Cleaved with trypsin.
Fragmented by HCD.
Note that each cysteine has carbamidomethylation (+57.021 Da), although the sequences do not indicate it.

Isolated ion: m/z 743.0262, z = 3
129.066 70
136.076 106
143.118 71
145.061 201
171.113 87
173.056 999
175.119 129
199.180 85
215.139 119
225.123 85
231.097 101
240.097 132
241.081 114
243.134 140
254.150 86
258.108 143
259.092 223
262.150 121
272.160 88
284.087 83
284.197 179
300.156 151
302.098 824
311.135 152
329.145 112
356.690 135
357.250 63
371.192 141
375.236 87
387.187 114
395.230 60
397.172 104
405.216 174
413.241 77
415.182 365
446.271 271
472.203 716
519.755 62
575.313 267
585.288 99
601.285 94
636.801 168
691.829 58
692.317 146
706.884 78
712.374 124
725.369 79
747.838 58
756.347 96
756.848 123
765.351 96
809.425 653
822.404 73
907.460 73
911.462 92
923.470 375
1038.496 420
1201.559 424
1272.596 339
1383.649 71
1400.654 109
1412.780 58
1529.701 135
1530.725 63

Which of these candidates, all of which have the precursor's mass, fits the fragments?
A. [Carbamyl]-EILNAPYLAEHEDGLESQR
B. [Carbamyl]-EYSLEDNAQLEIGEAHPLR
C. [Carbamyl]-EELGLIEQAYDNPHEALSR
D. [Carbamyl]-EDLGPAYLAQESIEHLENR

The answer is C. Per candidate, the matched b and y ions number 4 for A, 2 for B, 24 for C and 2 for D.

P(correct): 99%
Matched peaks:
mz,ion
173.056,b1
302.098,b2
472.203,b4
809.425,y7
1201.559,y10
1038.496,y9
923.470,y8
415.182,b3
1272.596,y11
446.271,y4
575.313,y5
145.061,a1
284.197,int(LGL)
405.216,y7(2+)
636.801,y11(2+)
311.135,int(EQA-18)
300.156,int(ELG)
692.317,y12-17(2+)
258.108,int(EQ)
371.192,int(IEQ)
243.134,int(EL)
356.690,y6(2+)
1529.701,y13
240.097,int(EQ-18)
175.119,y1
712.374,y6
756.848,y13-18(2+)+i
262.150,y2
215.139,int(EL-28)
387.187,a3
329.145,int(EQA)
1400.654,y12
136.076,imm(Y)
397.172,b3-18
585.288,b5
765.351,y13(2+)
756.347,y13-18(2+)
601.285,y10(2+)
272.160,int(ALS)
375.236,y3
171.113,int(LG)
254.150,int(ALS-18)
225.123,int(EL-18)
284.087,b2-18
413.241,int(ELGL)
143.118,int(LG-28)
519.755,y9(2+)
691.829,y12-18(2+)